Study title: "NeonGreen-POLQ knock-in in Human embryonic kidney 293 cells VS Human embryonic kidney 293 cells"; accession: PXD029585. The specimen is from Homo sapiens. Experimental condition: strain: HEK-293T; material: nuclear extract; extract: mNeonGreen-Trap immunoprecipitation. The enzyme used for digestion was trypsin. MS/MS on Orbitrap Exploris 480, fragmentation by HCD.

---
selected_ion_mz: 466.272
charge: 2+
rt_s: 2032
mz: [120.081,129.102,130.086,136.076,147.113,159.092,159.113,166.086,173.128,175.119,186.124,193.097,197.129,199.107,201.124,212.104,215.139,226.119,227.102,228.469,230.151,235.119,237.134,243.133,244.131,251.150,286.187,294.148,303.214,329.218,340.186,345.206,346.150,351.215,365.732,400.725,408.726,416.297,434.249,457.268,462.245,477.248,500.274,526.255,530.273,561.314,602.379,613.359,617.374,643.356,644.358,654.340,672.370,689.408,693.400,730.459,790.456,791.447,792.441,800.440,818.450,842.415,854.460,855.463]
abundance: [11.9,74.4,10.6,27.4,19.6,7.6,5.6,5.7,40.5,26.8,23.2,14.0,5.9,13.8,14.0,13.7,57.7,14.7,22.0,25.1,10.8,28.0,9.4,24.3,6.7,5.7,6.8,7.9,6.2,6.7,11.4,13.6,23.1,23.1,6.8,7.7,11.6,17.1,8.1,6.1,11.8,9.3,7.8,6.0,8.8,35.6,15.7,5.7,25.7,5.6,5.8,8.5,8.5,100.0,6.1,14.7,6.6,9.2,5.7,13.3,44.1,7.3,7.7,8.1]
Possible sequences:
#1 LESWLRK - 0.99
Formula: C43H70N12O11
Calculated monoisotopic mass: 930.5287 Da
Matched intensity: 40%
Bonds covered: 6 of 6
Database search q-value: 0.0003
Residues the ladder does not order: none
Interpreted peaks:
m/z 147.113: y1
m/z 303.214: y2
m/z 416.297: y3
m/z 602.379: y4
m/z 689.408: y5
m/z 345.206: y5 2+
m/z 818.450: y6
m/z 243.133: b2
m/z 129.102: y1-H2O
m/z 130.086: y1-NH3
m/z 286.187: y2-NH3
m/z 800.440: y6-H2O
m/z 400.725: y6-H2O 2+
m/z 215.139: a2
m/z 457.268: prec-H2O 2+
m/z 159.092: imm. W
Further peaks fit a co-eluting peptide: HPELADKNVPNLHVM(ox)K (4+, m/z 465.25): b2 235.119, y2 294.148, b4 477.248, y4 530.273, y5 643.356, y7 854.460